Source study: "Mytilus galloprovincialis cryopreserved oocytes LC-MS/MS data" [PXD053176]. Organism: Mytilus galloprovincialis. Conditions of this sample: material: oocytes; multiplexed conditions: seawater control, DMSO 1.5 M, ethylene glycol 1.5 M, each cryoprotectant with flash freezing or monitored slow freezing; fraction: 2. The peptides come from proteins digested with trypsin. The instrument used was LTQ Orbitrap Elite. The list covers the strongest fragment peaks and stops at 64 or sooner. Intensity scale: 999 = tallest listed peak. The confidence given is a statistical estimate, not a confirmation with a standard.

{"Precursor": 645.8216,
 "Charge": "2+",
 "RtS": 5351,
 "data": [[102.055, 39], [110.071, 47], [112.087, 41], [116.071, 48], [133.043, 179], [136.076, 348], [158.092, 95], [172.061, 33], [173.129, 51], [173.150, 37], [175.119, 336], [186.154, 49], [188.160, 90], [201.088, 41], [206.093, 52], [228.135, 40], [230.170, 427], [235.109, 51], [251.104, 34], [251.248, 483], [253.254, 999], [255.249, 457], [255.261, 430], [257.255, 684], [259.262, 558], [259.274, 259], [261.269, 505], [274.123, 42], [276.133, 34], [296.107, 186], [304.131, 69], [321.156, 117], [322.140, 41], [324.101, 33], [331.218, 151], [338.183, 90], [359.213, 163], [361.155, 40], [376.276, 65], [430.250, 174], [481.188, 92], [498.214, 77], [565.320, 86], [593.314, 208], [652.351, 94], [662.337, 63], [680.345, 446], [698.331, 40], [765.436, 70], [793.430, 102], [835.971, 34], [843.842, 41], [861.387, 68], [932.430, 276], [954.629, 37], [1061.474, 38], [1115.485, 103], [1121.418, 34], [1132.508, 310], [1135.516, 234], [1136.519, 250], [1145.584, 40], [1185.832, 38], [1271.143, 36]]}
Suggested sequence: (+229.16)-EAYSLC(+57.02)YR (confidence 0.99)
Precursor error: +0.7 ppm
Share of listed intensity explained: 38%
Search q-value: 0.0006
Protein's organism: Mytilus galloprovincialis
Measured neutral mass: 1289.629 Da
Explained peaks:
ion	m/z
b4	680.345
whole tag	230.170
Y immonium	136.076
y1	175.119
y7	932.430
b3	593.314
C(cam) immonium	133.043
b2	430.250
b1	359.213
a1	331.218
y2-NH3	321.156
b5	793.430
y1-NH3	158.092
a4	652.351
y3-NH3	481.188
y2	338.183
a3	565.320
y3	498.214
a5	765.436
AYS-H2O internal	304.131
y6	861.387
b4-H2O	662.337
R-NH3 immonium	112.087
AYS internal	322.140
y5	698.331
SLC(+57.02) internal	361.155
E immonium	102.055